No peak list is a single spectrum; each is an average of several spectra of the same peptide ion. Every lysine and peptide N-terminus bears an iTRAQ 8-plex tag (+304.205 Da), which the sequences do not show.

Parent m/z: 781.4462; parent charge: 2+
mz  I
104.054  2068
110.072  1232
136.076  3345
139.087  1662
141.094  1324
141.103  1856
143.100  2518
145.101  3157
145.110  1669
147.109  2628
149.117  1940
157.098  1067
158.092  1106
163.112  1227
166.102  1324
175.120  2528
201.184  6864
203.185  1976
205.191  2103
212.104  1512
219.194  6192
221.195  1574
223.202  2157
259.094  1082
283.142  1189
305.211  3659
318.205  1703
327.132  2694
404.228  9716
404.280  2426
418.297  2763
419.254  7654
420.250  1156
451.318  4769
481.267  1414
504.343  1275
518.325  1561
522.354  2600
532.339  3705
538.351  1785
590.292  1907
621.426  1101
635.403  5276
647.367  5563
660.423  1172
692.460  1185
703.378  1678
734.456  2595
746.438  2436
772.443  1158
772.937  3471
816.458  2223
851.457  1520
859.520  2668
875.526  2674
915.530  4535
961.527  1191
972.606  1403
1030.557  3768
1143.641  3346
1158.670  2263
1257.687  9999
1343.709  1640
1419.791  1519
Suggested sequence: NIDVLIADTAGR [almost certain, 99%]
Bonds covered: 8 of 11; Order not shown by the fragments: A7-D8, T9-G11
Fragment annotation: y1-NH3 at 158.092, y1 at 175.120, intact tag at 305.211, y4 at 404.228, b1 at 419.254, a2 at 504.343, b2 at 532.339, y6 at 590.292, b3 at 647.367, y7 at 703.378, b4 at 746.438, p-H2O++ at 772.443, p-NH3++ at 772.937, y8 at 816.458, b5 at 859.520, y9 at 915.530, b6 at 972.606, y10 at 1030.557, y11 at 1143.641, b8 at 1158.670

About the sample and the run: The sample under study is from Escherichia coli. How were the ions fragmented? By HCD.